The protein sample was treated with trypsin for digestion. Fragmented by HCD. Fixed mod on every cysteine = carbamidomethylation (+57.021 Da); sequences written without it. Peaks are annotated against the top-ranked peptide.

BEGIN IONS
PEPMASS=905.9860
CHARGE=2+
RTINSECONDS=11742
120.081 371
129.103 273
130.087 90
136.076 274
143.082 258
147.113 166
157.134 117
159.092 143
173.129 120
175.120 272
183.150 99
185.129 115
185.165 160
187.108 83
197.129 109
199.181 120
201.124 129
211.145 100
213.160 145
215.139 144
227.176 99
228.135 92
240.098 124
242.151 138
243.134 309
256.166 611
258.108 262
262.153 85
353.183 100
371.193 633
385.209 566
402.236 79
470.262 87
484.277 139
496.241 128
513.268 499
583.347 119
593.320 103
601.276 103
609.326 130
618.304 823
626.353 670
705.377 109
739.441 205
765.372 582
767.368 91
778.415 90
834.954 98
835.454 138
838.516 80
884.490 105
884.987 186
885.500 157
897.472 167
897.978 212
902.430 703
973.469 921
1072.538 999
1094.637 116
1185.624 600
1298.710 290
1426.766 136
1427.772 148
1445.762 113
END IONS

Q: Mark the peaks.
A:
y1 +R	175.120
y2 +S	262.153
y5 +PMQ	618.304
y6 +F	765.372
y7 +H	902.430
y8 +A	973.469
y9 +V	1072.538
y10 +I	1185.624
y10++	593.320
y11 +L	1298.710
y12 +Q	1426.766
y13++ +E	778.415
y14++ +L	834.954
b1 +(carb)-V	143.082
b2 +L	256.166
b3 +E	385.209
b4 +Q	513.268
b5 +L	626.353
b6 +I	739.441
y5-NH3	601.276
y12-NH3++	705.377
b4-NH3	496.241
b5-NH3	609.326
parent-NH3++	897.472
internal IV-CO	185.165
internal LI-CO	199.181
internal IV	213.160
internal LE-CO	215.139
internal LI	227.176
internal EQ-H2O	240.098
internal QL	242.151
internal LE	243.134
internal EQ	258.108
internal LEQ-H2O	353.183
internal LEQ	371.193
internal LEQL	484.277
F immonium	120.081
y14++ M+1	835.454
parent-NH3++ M+1	897.978
y12 M+1	1427.772

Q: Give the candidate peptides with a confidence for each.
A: (carb)-VLEQLIVAHFPMQSR
Confidence: 99%
Other contenders: none in contention